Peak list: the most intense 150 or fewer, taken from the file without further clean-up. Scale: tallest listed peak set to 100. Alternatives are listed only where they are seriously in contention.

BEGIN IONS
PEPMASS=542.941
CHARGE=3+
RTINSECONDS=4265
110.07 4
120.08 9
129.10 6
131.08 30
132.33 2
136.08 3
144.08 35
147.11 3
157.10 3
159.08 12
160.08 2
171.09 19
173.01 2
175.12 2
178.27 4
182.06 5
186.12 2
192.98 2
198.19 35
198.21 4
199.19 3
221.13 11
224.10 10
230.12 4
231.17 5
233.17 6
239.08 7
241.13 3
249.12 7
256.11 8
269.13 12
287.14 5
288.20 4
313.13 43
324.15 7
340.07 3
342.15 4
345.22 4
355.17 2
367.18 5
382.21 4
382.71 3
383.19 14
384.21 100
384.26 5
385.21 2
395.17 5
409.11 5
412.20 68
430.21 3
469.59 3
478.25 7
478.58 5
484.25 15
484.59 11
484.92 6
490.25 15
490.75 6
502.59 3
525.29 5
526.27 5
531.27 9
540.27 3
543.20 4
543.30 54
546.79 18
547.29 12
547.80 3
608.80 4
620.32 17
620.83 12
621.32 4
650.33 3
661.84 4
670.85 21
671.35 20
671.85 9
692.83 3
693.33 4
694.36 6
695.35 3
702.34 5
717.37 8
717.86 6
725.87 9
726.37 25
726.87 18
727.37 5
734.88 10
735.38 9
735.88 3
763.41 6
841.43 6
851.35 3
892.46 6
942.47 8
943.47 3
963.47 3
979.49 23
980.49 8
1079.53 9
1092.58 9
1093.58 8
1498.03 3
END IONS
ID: SAQTFLSEIRW(+31.99)EK (prob. 85%)
Molecular formula: C72H111N19O24
Monoisotopic mass: 1625.8049 Da
Share of listed intensity explained: 37%
Bonds covered: 9 of 12
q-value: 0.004
Fragment assignments: 131.08 a2, 726.37 y11-NH3^2, 979.49 y7, 670.85 y10^2, 671.35 y10^2+i, 546.79 y8^2, 726.87 y11-NH3^2+i, 620.32 y9^2, 490.25 y7^2, 620.83 y9^2+i, 269.13 b3-H2O, 547.29 y8^2+i, 159.08 b2, 734.88 y11^2, 1092.58 y8, 120.08 imm. F, 671.85 y10^2+2i, 735.38 y11^2+i, 725.87 y11-H2O^2, 980.49 y7+i, 717.37 b7-H2O, 1093.58 y8+i, 490.75 y7^2+i, 763.41 y5, 892.46 y6, 129.10 y1-H2O, 727.37 y11-NH3^2+2i, 287.14 b3, 382.21 y5^2, 661.84 y10-H2O^2, 621.32 y9^2+2i, 650.33 y4, 147.11 y1, 547.80 y8^2+2i, 735.88 y11^2+2i, 382.71 y5^2+i, 160.08 b2+i

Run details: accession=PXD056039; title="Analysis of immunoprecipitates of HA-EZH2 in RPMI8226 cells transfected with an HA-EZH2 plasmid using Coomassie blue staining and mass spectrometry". Organism: Homo sapiens. Conditions of this sample: strain: RPMI8226; material: myeloma cell line immunoprecipitate; genotype: transfected with HA-EZH2 plasmid; treatment: anti-HA immunoprecipitation (bait HA-EZH2); extract: anti-HA immunoprecipitate, SDS-PAGE gel band, trypsin digest. The peptides result from digestion with trypsin. Fragmentation by HCD; spectra measured on LTQ Orbitrap.